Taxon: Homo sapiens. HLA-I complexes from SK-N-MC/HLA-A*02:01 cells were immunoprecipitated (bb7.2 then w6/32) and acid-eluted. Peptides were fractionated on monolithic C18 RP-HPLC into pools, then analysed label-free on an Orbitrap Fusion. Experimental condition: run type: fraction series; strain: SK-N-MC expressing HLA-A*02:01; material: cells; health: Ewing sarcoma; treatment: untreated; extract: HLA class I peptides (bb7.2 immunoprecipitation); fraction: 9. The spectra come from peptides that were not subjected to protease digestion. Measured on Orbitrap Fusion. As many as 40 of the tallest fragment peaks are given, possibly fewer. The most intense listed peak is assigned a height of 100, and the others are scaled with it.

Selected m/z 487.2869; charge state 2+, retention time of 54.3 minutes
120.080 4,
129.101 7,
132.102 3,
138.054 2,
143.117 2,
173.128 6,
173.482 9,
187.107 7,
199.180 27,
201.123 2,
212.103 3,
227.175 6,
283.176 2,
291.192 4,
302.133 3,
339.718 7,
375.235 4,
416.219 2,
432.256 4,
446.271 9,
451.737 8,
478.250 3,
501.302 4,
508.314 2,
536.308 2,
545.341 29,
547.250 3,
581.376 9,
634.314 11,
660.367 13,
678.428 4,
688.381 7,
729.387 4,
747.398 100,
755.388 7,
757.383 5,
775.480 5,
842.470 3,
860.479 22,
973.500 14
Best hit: ILSDVASRL [very high, 99%]
Modified residues: none | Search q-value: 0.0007 | Order not fixed by the main ion series: S7-R8
Ion assignments:
y1	132.102
y3	375.235
y4	446.271
y5	545.341
y6	660.367
y7	747.398
y8	860.479
b2	227.175
b8	842.470
y7-H2O	729.387
a2	199.180
LS-CO internal	173.128
LS internal	201.123
SDV internal	302.133